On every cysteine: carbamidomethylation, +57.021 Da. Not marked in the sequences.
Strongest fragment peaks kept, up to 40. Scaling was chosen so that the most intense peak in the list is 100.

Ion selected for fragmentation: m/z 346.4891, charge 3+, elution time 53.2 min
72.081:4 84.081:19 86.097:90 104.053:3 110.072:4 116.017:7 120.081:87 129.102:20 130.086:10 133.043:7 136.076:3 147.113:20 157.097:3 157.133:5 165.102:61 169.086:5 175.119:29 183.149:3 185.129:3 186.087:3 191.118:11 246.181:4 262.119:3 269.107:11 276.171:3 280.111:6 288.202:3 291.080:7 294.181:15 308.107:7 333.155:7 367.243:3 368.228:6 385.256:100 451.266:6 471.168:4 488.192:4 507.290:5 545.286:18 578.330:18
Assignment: MHSDCIFK
Conf.: 0.75
Peak assignments: imm K-17 84.08, imm L/I 86.10, imm M 104.05, imm H 110.07, imm F 120.08, y1-18 129.10, y1-17 130.09, imm C(cam) 133.04, y1 147.11, b2 269.11, y2-18 276.17, y2 294.18, y5-17(2+) 333.16, b4 471.17

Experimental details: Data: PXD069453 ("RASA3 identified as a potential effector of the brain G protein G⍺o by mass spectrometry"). The analysed material came from Mus musculus. Experimental condition: material: whole brain lysate immunoprecipitate; treatment: anti-Gαo IP, GTPγS; dose: 100 µM nucleotide; extract: gel plug in-gel tryptic digest. The proteins were cleaved with trypsin. Data were collected on Q Exactive Plus.